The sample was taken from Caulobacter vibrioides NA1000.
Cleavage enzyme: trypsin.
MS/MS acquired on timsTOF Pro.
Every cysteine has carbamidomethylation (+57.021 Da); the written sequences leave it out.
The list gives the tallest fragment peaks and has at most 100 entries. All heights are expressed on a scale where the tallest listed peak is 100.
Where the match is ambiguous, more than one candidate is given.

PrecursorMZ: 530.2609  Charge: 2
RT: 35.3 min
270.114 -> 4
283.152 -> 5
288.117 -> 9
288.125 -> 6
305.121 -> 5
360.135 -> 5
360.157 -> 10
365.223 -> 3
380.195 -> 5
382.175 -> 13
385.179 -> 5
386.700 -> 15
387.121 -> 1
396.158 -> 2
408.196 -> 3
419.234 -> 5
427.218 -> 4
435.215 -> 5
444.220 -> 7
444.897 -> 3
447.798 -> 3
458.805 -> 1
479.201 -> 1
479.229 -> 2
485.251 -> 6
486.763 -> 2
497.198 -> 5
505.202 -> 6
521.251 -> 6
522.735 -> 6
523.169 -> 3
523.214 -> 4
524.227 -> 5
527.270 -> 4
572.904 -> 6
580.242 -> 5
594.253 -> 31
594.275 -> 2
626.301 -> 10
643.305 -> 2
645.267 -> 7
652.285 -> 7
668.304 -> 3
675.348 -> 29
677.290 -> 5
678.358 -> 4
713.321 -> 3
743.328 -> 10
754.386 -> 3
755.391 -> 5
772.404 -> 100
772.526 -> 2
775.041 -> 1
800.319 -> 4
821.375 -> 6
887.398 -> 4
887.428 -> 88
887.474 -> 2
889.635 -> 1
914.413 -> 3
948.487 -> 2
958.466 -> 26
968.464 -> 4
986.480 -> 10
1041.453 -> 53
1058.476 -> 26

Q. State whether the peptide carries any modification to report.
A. No modifications to list.

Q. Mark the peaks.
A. y(3)+ +AFK at 365.223, y(5)+ +FY at 675.348, y(6)+ +P at 772.404, y(6)++ at 386.700, y(7)+ +D at 887.428, y(7)++ at 444.220, y(8)+ +A at 958.466, b(3)+ +TAD at 288.117, b(4)+ +P at 385.179, y(6)-NH3+ at 755.391, y(7)-H2O++ at 435.215, b(6)-H2O+ at 677.290, prec-H2O++ at 521.251, int DPF at 360.157, int FYA at 382.175, int PFYA at 479.229, int PFYAF at 626.301

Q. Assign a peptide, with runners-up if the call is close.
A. TADPFYAFK
Confidence in the match: 99%
Lower-ranked matches: -

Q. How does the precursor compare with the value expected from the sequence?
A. m/z calculated: 530.2609. Resulting error: 0.0 ppm.

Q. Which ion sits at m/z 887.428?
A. The ion y(7)+ accounts for m/z 887.428: the last 7 residues (DPFYAFK), charge 1+.